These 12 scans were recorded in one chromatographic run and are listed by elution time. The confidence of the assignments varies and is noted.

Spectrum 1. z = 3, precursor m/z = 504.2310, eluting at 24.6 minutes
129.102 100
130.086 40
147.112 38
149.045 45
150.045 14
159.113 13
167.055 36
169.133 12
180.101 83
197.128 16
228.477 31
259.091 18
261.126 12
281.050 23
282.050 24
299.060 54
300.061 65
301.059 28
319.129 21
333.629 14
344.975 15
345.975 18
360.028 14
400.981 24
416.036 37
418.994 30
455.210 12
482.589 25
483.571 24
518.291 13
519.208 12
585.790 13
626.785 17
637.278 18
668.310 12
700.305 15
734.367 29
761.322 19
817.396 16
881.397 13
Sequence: none found

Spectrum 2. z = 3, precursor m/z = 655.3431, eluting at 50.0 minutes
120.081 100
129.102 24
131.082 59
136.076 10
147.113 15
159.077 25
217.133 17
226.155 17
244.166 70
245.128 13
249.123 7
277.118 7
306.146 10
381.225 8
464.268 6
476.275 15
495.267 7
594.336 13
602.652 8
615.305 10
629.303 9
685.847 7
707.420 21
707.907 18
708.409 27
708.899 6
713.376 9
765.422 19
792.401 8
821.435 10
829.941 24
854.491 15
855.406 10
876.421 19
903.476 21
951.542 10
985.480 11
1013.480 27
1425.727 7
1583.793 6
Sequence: KLPAGNSVSPPSAESNSPPK
Certainty: 0.30
Could also be: other, 0.70
Marked peaks: y1-H2O+ = 129.10, y1+ = 147.11, y2-H2O+ = 226.16, y2+ = 244.17, b10++ = 476.28, b10+ = 951.54, y10+ = 1013.48

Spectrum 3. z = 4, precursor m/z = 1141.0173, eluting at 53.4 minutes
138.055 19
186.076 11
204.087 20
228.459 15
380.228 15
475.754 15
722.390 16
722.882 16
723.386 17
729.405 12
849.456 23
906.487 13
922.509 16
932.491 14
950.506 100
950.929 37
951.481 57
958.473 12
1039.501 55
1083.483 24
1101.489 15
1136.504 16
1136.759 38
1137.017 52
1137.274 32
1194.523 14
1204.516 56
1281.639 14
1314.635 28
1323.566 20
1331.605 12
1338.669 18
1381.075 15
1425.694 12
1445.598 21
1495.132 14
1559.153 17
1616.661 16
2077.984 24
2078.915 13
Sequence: no reliable match

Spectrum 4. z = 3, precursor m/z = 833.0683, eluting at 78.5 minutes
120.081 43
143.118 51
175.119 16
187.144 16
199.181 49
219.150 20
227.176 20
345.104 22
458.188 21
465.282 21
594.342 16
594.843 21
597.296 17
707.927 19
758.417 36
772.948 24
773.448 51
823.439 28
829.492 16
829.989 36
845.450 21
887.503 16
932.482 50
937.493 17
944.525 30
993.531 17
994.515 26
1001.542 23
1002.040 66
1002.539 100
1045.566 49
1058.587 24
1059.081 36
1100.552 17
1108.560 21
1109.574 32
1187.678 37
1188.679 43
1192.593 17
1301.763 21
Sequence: unidentified

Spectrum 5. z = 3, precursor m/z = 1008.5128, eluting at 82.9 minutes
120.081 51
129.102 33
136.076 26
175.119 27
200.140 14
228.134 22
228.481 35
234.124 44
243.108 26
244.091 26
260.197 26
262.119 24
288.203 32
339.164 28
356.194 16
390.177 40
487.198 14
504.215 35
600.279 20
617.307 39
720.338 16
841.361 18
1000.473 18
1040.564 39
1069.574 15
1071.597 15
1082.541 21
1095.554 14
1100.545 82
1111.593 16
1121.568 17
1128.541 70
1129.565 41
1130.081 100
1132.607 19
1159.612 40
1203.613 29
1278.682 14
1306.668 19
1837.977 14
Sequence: no reliable match

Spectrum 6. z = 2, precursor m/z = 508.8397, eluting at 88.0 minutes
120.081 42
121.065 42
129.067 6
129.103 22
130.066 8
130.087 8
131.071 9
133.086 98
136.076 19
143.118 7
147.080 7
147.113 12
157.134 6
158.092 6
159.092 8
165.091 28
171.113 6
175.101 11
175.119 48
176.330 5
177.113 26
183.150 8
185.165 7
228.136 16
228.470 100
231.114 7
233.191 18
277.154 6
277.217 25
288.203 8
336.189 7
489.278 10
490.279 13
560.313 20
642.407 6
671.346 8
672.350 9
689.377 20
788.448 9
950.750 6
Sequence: not identified

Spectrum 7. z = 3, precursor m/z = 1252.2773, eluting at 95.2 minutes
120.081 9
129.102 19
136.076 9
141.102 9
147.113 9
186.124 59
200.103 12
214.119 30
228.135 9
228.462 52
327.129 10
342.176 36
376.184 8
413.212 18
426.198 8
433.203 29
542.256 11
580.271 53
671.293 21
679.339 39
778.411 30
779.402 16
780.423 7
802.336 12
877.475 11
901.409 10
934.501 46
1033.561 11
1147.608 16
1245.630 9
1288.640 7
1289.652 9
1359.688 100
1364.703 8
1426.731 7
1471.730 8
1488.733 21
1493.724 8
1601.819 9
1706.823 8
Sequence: no reliable match

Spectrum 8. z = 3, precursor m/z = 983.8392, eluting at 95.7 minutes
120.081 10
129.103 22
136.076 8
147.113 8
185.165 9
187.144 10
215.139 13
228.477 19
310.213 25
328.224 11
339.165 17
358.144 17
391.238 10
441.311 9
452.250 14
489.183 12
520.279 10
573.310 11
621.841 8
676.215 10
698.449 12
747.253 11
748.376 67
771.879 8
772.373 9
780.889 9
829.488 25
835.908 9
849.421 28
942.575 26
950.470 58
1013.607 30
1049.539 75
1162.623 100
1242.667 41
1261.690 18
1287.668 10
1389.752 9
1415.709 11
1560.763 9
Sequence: not identified

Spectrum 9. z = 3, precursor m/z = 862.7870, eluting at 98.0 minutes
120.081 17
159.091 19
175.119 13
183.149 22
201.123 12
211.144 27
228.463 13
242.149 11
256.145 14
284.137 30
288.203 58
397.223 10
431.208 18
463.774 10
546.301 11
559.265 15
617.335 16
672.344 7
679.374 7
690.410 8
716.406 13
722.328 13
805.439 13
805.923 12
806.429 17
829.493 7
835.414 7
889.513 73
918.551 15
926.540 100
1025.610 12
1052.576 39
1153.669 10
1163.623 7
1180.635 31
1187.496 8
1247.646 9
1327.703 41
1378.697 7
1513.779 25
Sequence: unidentified
A peptide near this m/z would explain some peaks: IPWFQYPIIYDIR, 2+, precursor 862.46. Ions: y1+ = 175.12, b2+ = 211.14, y2+ = 288.20, b3+ = 397.22, y5+ = 679.37, b6+ = 835.41, y7+ = 889.51, y8+ = 1052.58, y9+ = 1180.64, y10+ = 1327.70, y11+ = 1513.78

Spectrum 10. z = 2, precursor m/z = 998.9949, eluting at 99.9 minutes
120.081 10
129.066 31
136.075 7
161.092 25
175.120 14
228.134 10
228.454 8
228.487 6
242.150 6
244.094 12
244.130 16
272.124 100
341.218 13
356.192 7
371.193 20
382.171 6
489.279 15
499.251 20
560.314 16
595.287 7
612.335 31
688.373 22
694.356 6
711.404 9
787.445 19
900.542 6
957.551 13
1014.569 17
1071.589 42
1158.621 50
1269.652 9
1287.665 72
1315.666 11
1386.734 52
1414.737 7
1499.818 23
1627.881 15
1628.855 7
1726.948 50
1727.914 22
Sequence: unknown

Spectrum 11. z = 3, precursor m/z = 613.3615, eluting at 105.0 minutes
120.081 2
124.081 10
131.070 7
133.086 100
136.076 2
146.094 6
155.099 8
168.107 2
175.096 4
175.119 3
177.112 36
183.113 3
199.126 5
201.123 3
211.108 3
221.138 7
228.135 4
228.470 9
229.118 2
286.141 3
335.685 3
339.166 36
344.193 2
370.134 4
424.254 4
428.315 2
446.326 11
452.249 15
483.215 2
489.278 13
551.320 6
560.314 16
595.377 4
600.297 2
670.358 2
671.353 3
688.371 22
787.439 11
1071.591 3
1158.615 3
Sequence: no confident match

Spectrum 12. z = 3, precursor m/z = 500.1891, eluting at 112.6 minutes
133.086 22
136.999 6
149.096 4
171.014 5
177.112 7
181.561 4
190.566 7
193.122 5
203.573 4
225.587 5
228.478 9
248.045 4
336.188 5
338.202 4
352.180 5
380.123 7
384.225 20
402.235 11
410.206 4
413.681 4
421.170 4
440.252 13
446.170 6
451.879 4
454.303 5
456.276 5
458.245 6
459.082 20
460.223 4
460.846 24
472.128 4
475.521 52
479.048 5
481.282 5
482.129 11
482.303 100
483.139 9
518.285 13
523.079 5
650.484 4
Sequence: unidentified

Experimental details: Species of origin: Homo sapiens. Pull-down of endogenously NeonGreen-tagged DNA polymerase theta (Polθ) from nuclear extracts of HEK-293T knock-in cells to identify its binding partners, compared with the same beads incubated in extracts of untagged parental HEK cells. The study addresses how Polθ repairs DNA double-strand breaks in mitosis and interacts with homologous recombination proteins; three independent experiments were analysed. Nuclear extracts (5 mg) immunoprecipitated with mNeonGreen-Trap magnetic agarose beads, on-bead trypsin/LysC digestion, C18 StageTip desalting; label-free nanoLC-MS/MS on Orbitrap Exploris 480. Sample conditions: strain: HEK-293T; material: nuclear extract; extract: mNeonGreen-Trap immunoprecipitation. Protease: trypsin. Spectra from Orbitrap Exploris 480, fragmentation method HCD.